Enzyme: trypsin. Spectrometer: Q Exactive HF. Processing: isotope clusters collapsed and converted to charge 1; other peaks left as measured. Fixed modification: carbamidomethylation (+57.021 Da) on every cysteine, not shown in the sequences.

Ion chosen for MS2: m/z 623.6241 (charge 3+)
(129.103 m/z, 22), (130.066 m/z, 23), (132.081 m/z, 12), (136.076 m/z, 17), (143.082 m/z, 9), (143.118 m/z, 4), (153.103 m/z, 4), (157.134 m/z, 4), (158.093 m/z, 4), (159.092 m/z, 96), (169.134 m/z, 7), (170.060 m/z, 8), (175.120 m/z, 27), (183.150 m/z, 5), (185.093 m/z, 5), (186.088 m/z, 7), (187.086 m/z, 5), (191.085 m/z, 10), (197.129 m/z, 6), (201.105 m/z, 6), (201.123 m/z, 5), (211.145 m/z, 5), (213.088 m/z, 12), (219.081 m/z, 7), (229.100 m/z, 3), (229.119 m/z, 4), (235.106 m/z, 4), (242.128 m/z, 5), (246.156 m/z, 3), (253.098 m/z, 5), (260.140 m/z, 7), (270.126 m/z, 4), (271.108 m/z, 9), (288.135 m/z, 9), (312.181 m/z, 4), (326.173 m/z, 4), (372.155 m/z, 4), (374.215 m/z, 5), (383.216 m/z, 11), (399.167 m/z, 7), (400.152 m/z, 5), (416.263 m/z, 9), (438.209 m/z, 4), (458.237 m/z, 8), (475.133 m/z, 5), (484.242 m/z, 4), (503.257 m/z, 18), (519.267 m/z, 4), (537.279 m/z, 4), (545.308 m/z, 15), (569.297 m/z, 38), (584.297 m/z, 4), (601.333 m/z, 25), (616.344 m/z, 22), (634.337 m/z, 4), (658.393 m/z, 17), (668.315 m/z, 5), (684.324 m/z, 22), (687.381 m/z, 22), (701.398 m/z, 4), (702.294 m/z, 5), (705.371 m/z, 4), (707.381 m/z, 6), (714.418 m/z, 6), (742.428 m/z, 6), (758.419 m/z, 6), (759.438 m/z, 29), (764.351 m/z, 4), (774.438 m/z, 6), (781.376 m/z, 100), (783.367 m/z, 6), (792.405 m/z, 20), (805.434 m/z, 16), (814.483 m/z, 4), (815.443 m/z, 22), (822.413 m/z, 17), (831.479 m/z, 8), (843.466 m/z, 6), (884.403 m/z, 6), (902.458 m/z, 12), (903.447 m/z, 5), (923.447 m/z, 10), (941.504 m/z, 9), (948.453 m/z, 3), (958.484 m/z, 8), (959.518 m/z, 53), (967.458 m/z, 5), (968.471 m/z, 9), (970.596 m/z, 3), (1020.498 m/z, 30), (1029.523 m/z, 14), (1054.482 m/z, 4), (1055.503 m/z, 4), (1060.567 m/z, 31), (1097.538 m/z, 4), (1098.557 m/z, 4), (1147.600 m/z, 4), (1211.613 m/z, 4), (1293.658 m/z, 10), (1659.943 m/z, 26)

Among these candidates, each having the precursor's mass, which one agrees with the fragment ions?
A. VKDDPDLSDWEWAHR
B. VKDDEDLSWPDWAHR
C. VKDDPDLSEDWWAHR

(B)
Matched b and y ions per candidate: 5 for A, 9 for B and 4 for C.

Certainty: very strong
Identified fragments:
781.376,y6
159.092,immonium W
569.297,y4
175.120,y1
684.324,y5
383.216,y3
399.167,int(WPD)
884.403,b8-H2O
475.133,int(DDED)
967.458,y7
702.294,b6
211.145,b2-NH3
326.173,b3-NH3
158.093,y1-NH3
312.181,y2
764.351,y6-NH3
1054.482,y8